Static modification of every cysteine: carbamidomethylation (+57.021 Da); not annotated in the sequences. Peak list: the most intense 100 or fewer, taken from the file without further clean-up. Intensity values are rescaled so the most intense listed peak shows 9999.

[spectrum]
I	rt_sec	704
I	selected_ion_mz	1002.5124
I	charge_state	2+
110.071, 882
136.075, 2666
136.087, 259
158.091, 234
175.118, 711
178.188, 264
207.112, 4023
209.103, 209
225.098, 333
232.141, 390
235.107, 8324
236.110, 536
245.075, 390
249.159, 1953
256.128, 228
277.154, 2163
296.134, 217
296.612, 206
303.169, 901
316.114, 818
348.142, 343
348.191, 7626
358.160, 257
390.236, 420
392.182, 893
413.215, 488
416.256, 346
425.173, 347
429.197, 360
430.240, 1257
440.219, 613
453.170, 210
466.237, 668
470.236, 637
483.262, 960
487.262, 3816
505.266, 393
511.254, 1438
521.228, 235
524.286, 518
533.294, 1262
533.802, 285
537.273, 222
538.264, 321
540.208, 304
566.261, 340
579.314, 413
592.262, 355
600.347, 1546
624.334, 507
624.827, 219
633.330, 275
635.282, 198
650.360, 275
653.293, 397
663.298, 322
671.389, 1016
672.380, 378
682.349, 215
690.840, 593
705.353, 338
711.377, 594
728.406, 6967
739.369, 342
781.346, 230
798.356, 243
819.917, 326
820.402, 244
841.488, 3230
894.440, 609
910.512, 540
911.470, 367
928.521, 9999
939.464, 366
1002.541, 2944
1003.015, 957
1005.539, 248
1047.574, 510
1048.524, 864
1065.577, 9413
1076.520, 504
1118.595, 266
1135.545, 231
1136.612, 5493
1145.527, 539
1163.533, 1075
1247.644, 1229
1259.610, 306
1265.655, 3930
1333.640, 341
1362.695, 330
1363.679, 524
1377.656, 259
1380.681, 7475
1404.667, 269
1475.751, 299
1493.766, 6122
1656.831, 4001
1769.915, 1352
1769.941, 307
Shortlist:
1. AYLYLDEAHSIGALGPTGR (confidence 0.99)
Calculated mass: 2003.0112 Da
Error: -0.5 ppm
Explained intensity: 87%
Observed mass: 2003.010 Da
Annotated peaks: y10 = 928.521, y11 = 1065.577, b2 = 235.107, b3 = 348.191, y14 = 1380.681, y8 = 728.406, y15 = 1493.766, y12 = 1136.612, a2 = 207.112, y16 = 1656.831, y13 = 1265.655, y5 = 487.262, y9 = 841.488, immonium Y = 136.075, internal YL = 277.154, internal YL-CO = 249.159, y6 = 600.347, b4 = 511.254, y17 = 1769.915, y11++ = 533.294, y4 = 430.240, y13-H2O = 1247.644, b10 = 1163.533, y7 = 671.389, a4 = 483.262, internal YLD = 392.182, immonium H = 110.071, internal DEA = 316.114, y1 = 175.118, y5-NH3 = 470.236, internal YLY = 440.219, y8-NH3 = 711.377, y14++ = 690.840, y10-H2O = 910.512, b10-H2O = 1145.527, b2 iso1 = 236.110, y11-H2O++ = 524.286, y11-H2O = 1047.574, b5 = 624.334, y4-NH3 = 413.215, internal LYL = 390.236, internal LYLD = 505.266, y2 = 232.141, internal DE = 245.075, internal LDEA = 429.197, b6 = 739.369, b12 = 1333.640, internal HS = 225.098, y16-H2O++ = 819.917, y15-H2O = 1475.751, y13++ = 633.330, b13 = 1404.667, y12-H2O = 1118.595, internal LDE = 358.160, y16-NH3++ = 820.402, y1-NH3 = 158.091, a10 = 1135.545, internal GPT = 256.128, y13-NH3++ = 624.827, internal AHS = 296.134, internal DEAH = 453.170, internal AH = 209.103

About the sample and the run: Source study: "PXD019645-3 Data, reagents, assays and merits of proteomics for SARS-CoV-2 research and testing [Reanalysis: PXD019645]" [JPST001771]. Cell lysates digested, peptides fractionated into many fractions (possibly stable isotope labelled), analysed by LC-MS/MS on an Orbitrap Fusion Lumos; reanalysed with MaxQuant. The sample: material: cells. Proteolysis: trypsin. The peptides were measured on Orbitrap Fusion Lumos.